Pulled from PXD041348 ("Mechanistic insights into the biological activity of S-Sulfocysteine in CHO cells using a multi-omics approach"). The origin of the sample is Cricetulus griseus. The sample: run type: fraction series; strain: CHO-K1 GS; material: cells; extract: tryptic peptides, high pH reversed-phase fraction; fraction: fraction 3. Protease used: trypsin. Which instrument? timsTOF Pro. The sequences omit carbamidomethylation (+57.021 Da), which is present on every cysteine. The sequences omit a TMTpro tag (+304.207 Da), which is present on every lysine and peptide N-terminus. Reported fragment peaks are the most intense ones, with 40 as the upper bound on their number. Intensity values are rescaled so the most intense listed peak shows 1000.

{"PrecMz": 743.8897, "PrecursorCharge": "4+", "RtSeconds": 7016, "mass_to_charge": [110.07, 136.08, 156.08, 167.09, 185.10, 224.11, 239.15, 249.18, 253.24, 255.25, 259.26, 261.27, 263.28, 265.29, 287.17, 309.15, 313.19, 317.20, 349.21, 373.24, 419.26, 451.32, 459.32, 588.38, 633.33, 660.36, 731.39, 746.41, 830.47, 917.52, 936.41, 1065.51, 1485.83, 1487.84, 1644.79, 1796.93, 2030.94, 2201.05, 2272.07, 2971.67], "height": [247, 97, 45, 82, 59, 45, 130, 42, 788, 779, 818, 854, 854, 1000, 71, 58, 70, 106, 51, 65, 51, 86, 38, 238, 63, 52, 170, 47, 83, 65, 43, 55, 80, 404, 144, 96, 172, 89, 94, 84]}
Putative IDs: {"GGPGSAVSPYPSFNPSSDVAALHK with a sodium ion in place of a proton (+21.982 Da) (unlocalised)": "toss-up"}
Observed mass: 2971.530 Da
Assignments: y1 at 451.32, y2 at 588.38, b2 at 419.26, b5 at 660.36, b6 at 731.39, b7 at 830.47, b18 at 2030.94, b20 at 2201.05, b21 at 2272.07, immonium H at 110.07, immonium Y at 136.08